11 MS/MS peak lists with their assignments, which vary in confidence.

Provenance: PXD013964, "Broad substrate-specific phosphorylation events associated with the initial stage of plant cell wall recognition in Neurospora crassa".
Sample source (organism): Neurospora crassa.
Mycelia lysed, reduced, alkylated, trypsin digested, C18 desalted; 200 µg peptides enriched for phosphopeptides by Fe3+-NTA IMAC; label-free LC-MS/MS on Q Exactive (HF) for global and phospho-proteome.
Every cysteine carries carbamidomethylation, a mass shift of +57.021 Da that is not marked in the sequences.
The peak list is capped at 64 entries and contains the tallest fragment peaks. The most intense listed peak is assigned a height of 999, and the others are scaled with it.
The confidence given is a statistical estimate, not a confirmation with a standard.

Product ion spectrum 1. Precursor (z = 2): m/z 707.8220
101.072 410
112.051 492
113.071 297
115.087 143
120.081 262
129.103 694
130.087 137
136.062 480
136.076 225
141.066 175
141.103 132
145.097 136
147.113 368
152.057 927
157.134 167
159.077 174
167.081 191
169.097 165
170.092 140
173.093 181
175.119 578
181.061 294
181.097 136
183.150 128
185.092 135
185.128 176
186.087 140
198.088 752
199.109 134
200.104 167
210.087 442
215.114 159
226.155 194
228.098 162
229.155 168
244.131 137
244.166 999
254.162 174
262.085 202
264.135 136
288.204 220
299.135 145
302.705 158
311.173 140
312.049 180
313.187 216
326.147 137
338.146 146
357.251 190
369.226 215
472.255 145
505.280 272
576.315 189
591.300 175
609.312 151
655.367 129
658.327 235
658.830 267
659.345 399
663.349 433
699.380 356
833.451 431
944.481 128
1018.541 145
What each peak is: 147.113 -> y1 +K | 244.166 -> y2 +P | 505.280 -> y5 +GGF | 576.315 -> y6 +A | 663.349 -> y7 +S | 833.451 -> y9 +GL | 1018.541 -> y11 +GQ | 159.077 -> b2 +AS | 129.103 -> y1-H2O | 130.087 -> y1-NH3 | 226.155 -> y2-H2O | 944.481 -> y10-NH3 | 472.255 -> y10-H2O++ | 141.066 -> b2-H2O | 228.098 -> b3-H3PO4 | 299.135 -> b4-H3PO4 | 658.830 -> parent-H3PO4++ | 186.087 -> int(AGG) | 101.072 -> Q immonium | 120.081 -> F immonium
Proposed peptides:
* ASS[Phospho]AGQGLSAGGFPK - 80%
* AS[Phospho]SAGQGLSAGGFPK - 15%
Observed mass: 1413.629 Da

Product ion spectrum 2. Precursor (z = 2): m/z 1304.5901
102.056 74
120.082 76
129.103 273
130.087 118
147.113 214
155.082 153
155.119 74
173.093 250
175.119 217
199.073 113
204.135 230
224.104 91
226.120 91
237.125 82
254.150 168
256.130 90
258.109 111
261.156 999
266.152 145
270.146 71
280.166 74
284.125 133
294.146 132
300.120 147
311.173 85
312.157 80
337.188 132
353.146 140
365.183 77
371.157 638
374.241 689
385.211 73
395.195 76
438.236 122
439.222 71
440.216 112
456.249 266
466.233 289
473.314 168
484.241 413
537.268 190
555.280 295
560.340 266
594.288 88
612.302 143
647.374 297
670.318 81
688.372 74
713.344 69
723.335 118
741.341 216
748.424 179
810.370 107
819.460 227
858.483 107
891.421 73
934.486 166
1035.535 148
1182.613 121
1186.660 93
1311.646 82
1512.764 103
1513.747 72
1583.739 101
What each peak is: 147.113 -> y1 +K | 204.135 -> y2 +G | 261.156 -> y3 +G | 374.241 -> y4 +I | 473.314 -> y5 +V | 560.340 -> y6 +S | 647.374 -> y7 +S | 748.424 -> y8 +T | 819.460 -> y9 +A | 934.486 -> y10 +D | 1035.535 -> y11 +T | 1182.613 -> y12 +F | 1311.646 -> y13 +E | 173.093 -> b2 +AT | 129.103 -> y1-H2O | 130.087 -> y1-NH3 | 155.082 -> b2-H2O | 284.125 -> b3-H2O | 371.157 -> b4-H3PO4 | 484.241 -> b5-H3PO4 | 555.280 -> b6-H3PO4 | 612.302 -> b7-H3PO4 | 741.341 -> b8-H3PO4 | 258.109 -> int(AGE) | 102.056 -> E immonium | 120.082 -> F immonium
Proposed peptides:
* ATES[Phospho]IAGESVANSEFTDATSSVIGGK - 80%
* AT[Phospho]ESIAGESVANSEFTDATSSVIGGK - 10%
* ATESIAGES[Phospho]VANSEFTDATSSVIGGK - 10%
Observed mass: 2607.166 Da

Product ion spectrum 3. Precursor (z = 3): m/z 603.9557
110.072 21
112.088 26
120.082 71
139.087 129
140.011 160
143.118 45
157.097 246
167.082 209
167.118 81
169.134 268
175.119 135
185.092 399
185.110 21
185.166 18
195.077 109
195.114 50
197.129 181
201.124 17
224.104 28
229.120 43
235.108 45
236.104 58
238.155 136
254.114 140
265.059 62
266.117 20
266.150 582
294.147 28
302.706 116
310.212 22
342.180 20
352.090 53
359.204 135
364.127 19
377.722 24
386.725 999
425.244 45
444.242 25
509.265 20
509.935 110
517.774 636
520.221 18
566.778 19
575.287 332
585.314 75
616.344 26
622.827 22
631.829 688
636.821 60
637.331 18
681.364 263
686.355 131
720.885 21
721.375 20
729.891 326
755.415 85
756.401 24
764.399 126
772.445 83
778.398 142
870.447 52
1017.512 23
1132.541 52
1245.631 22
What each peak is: 175.119 -> y1 +R | 359.204 -> y3 +PS | 772.445 -> y7 | 386.725 -> y7++ | 444.242 -> y8++ +D | 517.774 -> y9++ +F | 575.287 -> y10++ +D | 631.829 -> y11++ +I | 681.364 -> y12++ +V | 729.891 -> y13++ +P | 185.092 -> b2 +SP | 352.090 -> b3 +S[Phospho] | 342.180 -> y3-NH3 | 585.314 -> y5-NH3 | 755.415 -> y7-NH3 | 377.722 -> y7-H2O++ | 870.447 -> y8-NH3 | 1017.512 -> y9-NH3 | 509.265 -> y9-NH3++ | 1132.541 -> y10-NH3 | 566.778 -> y10-NH3++ | 1245.631 -> y11-NH3 | 622.827 -> y11-H2O++ | 720.885 -> y13-H2O++ | 721.375 -> y13-NH3++ | 764.399 -> y14-H3PO4++ | 167.082 -> b2-H2O | 254.114 -> b3-H3PO4 | 157.097 -> a2 | 169.134 -> int(PV-CO) | 197.129 -> int(PV) | 201.124 -> int(LS) | 229.120 -> int(ID) | 265.059 -> int(PS[Phospho]) | 310.212 -> int(PVI) | 364.127 -> int(S[Phospho]PV) | 425.244 -> int(PVID) | 112.088 -> R-NH3 immonium | 120.082 -> F immonium
Proposed peptides:
* SPS[Phospho]PVIDFDGLSRPSR - 75%
* S[Phospho]PSPVIDFDGLSRPSR - 25%
Observed mass: 1808.845 Da

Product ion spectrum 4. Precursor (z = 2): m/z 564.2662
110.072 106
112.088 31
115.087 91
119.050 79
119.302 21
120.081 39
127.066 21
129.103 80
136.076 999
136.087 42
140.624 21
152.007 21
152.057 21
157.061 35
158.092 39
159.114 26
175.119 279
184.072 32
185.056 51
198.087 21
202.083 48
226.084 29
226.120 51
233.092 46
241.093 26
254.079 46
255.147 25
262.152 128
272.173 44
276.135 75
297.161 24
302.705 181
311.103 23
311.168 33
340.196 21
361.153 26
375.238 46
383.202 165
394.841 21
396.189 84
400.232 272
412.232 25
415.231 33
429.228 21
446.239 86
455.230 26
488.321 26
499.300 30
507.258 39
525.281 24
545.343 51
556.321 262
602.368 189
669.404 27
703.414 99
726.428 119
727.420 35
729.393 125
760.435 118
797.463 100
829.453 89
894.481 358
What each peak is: 175.119 -> y1 +R | 400.232 -> y3 +PQ | 499.300 -> y4 +V | 556.321 -> y5 +G | 669.404 -> y6 +L | 726.428 -> y7 +G | 797.463 -> y8 +A | 158.092 -> y1-NH3 | 383.202 -> y3-NH3 | 233.092 -> b2-H3PO4 | 361.153 -> b4-H3PO4 | 226.120 -> int(PQ) | 112.088 -> R-NH3 immonium | 136.076 -> Y immonium | 727.420 -> y7 M+1
Proposed peptides:
* YS[Phospho]AGLGVPQR - 98%
Observed mass: 1126.518 Da

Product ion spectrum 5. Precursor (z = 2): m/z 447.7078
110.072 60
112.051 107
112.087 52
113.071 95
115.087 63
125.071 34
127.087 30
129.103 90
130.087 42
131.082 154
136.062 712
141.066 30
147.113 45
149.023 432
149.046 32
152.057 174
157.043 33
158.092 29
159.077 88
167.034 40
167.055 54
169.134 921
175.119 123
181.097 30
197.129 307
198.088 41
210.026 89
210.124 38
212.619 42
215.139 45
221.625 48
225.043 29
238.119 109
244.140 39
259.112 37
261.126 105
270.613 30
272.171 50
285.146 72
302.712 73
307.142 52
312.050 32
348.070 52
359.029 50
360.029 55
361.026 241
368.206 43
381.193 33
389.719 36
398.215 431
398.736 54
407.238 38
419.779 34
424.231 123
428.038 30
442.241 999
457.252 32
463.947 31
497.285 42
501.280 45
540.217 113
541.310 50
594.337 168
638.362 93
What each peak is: 175.119 -> y1 +R | 540.217 -> y4 +PTS[Phospho] | 270.613 -> y4++ | 159.077 -> b2 +GT | 158.092 -> y1-NH3 | 244.140 -> y2-H3PO4 | 442.241 -> y4-H3PO4 | 221.625 -> y4-H3PO4++ | 541.310 -> y5-H3PO4 | 638.362 -> y6-H3PO4 | 141.066 -> b2-H2O | 238.119 -> b3-H2O | 131.082 -> a2 | 112.087 -> R-NH3 immonium
Proposed peptides:
* GTPVPTS[Phospho]R - 75%
* GTPVPT[Phospho]SR - 25%
Observed mass: 893.401 Da

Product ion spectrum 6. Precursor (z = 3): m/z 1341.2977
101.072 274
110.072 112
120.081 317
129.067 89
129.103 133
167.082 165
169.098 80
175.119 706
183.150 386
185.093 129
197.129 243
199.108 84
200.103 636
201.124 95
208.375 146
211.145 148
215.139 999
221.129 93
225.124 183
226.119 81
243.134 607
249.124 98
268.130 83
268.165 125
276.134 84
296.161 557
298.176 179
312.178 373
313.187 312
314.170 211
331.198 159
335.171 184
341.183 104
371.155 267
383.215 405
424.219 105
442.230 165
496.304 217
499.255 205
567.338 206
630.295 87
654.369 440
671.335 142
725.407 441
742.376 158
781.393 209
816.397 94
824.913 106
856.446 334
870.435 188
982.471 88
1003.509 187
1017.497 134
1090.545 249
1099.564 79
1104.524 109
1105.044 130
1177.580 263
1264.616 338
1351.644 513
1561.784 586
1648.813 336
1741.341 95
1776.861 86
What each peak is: nothing assigned
Proposed peptides: unknown
Observed mass: 4020.871 Da

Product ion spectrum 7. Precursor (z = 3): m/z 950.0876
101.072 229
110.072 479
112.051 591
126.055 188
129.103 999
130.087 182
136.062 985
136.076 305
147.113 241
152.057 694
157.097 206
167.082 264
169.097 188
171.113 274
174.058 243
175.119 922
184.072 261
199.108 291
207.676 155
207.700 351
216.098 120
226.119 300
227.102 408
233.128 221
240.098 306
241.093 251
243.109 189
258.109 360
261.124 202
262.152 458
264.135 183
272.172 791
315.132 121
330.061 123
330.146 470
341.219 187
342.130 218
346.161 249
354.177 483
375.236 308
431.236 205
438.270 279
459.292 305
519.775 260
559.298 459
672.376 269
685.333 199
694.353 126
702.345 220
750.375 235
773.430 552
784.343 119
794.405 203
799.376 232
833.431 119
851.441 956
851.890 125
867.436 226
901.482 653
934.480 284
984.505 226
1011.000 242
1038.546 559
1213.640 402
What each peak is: nothing assigned
Proposed peptides: none found
Observed mass: 2847.241 Da

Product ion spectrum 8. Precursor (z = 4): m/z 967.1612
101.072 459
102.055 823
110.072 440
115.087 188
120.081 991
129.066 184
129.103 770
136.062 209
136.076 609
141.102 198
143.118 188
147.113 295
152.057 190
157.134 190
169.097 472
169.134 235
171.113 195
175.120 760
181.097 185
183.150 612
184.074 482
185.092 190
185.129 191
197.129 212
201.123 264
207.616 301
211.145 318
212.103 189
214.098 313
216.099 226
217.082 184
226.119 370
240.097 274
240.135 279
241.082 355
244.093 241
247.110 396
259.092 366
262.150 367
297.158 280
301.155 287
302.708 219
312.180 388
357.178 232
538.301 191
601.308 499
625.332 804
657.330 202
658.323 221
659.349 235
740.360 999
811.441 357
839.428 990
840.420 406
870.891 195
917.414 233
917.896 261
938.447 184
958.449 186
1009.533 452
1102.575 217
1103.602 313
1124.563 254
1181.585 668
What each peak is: nothing assigned
Proposed peptides: unassigned
Observed mass: 3864.616 Da

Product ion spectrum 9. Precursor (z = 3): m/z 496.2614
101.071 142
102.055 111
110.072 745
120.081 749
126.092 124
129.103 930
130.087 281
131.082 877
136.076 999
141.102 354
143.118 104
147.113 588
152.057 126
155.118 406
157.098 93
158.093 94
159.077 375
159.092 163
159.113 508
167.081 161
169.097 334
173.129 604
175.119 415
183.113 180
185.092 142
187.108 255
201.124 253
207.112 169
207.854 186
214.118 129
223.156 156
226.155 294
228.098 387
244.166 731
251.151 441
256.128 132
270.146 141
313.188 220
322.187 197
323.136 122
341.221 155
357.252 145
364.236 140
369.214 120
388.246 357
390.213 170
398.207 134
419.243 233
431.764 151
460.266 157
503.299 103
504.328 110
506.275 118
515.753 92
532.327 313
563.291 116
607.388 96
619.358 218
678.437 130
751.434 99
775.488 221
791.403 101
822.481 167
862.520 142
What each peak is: 147.113 -> y1 +K | 244.166 -> y2 +P | 357.252 -> y3 +L | 607.388 -> y5 +LH | 678.437 -> y6 +A | 775.488 -> y7 +P | 388.246 -> y7++ | 862.520 -> y8 +S | 431.764 -> y8++ | 159.077 -> b2 +SA | 129.103 -> y1-H2O | 130.087 -> y1-NH3 | 226.155 -> y2-H2O | 228.098 -> b3-H3PO4 | 131.082 -> a2 | 256.128 -> int(SPA) | 322.187 -> int(ALH) | 364.236 -> int(LHL) | 369.214 -> int(SPAL) | 419.243 -> int(PALH) | 532.327 -> int(PALHL) | 110.072 -> H immonium
Proposed peptides:
* SAS[Phospho]LSVSPALHLPK - 70%
* SASLS[Phospho]VSPALHLPK - 25%
Observed mass: 1485.762 Da

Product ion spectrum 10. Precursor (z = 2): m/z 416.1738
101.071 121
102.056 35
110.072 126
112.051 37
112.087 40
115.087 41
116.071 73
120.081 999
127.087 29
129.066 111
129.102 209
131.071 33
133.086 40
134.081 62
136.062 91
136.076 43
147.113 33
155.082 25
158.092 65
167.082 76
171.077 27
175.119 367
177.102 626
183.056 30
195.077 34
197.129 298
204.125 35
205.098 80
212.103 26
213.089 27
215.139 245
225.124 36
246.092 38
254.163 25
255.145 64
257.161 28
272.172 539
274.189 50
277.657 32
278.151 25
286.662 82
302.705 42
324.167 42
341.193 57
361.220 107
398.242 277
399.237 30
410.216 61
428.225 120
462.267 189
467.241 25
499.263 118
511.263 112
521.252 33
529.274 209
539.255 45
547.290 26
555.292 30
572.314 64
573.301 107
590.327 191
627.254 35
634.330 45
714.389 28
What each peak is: 175.119 -> y1 +R | 272.172 -> y2 +P | 627.254 -> y5 +TSS[Phospho] | 205.098 -> b2 +GF | 158.092 -> y1-NH3 | 254.163 -> y2-H2O | 255.145 -> y2-NH3 | 341.193 -> y3-H3PO4 | 428.225 -> y4-H3PO4 | 529.274 -> y5-H3PO4 | 177.102 -> a2 | 278.151 -> a3 | 112.087 -> R-NH3 immonium | 120.081 -> F immonium
Proposed peptides:
* GFTSS[Phospho]PR - 90%
* GFTS[Phospho]SPR - 10%
Observed mass: 830.333 Da

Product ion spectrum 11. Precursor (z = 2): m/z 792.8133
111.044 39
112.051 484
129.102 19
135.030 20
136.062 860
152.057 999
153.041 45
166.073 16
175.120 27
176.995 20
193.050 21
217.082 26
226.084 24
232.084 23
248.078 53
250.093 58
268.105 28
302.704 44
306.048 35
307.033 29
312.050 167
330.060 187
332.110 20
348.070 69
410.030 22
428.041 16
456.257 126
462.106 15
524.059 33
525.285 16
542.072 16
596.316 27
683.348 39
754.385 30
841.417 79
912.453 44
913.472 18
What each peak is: nothing assigned
Proposed peptides: no confident match
Observed mass: 1583.612 Da